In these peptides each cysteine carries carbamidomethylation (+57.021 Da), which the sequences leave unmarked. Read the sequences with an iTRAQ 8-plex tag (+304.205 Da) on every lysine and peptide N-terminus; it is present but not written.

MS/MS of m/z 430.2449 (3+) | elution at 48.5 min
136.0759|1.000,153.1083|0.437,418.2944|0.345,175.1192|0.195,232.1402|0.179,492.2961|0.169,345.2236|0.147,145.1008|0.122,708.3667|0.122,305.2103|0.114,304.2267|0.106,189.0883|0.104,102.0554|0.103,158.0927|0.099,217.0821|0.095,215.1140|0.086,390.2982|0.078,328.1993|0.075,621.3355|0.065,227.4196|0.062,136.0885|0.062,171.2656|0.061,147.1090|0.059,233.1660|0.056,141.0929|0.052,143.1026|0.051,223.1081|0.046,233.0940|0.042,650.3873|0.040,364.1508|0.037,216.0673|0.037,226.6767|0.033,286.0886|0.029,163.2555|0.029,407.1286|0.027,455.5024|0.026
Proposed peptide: LYSEFLGR, 99%
Modified residues: only the fixed ones; Molecular formula: C53[13C]7H93N14[15N]O16; Bonds covered: 7 of 7; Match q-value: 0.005; Measured neutral mass: 1287.713 Da
Fragment annotation:
mz,ion
102.0554,imm. E
136.0759,imm. Y
158.0927,y1-NH3
175.1192,y1
189.0883,SE-CO internal
215.1140,y2-NH3
217.0821,SE internal
232.1402,y2
305.2103,tag ion
328.1993,y3-NH3
345.2236,y3
364.1508,SEF internal
390.2982,a1
418.2944,b1
492.2961,y4
621.3355,y5
650.3873,b3-H2O
708.3667,y6

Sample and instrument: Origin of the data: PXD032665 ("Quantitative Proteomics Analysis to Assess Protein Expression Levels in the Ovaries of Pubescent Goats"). The analysed material came from Capra hircus. Digest: trypsin. The instrument in this experiment was Q Exactive HF.